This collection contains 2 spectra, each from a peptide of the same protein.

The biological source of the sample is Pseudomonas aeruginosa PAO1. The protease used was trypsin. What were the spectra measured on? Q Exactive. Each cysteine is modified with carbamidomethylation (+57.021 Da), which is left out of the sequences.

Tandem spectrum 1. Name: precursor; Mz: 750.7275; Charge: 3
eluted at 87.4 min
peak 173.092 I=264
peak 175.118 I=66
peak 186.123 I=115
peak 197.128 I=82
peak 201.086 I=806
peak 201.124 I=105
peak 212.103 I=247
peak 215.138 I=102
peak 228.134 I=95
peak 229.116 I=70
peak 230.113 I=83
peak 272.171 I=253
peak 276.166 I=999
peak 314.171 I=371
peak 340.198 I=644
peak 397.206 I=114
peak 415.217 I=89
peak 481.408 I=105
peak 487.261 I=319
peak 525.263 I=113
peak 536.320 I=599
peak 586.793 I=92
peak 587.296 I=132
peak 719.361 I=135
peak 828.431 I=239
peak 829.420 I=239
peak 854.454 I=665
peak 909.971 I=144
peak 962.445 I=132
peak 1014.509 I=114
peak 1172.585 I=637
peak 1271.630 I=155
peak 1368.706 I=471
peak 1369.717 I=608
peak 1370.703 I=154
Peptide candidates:
- AELTQPGGKPVPLDQSQIDTR - 99%
Annotated peaks:
a2+: 173.09
y1+: 175.12
GK internal: 186.12
PV internal: 197.13
b2+: 201.09
LD-CO internal: 201.12
PGG internal: 212.10
LT internal: 215.14
LD internal: 229.12
TQ internal: 230.11
y2+: 276.17
b3+: 314.17
PGGK internal: 340.20
b4-H2O+: 397.21
b4+: 415.22
b5-H2O+: 525.26
PGGKPV internal: 536.32
y10++: 586.79
y10++ 13C: 587.30
y6+: 719.36
y7-H2O+: 829.42
y16++: 854.45
y17-NH3++: 909.97
y8+: 962.45
y10+: 1172.59
y12+: 1368.71
y12+ 13C: 1369.72

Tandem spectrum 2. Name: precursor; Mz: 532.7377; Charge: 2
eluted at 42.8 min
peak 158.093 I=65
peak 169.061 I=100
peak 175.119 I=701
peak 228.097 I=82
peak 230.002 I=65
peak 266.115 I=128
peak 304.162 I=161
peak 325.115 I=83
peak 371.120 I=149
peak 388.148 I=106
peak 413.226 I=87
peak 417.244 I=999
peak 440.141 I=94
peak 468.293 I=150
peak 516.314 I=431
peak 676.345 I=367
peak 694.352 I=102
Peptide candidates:
- EGSDCVLER - 99%
Annotated peaks:
y1-NH3+: 158.09
b2-H2O+: 169.06
y1+: 175.12
y2+: 304.16
b4-H2O+: 371.12
y3+: 417.24
y4+: 516.31
y5+: 676.35

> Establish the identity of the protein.
Cysteine protease (PA2044, Q9I271).

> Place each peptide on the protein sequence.
AELTQPGGKPVPLDQSQIDTR (87-107), EGSDCVLER (466-474).

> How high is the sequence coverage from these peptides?
In residues: 30 of 624, or 5%.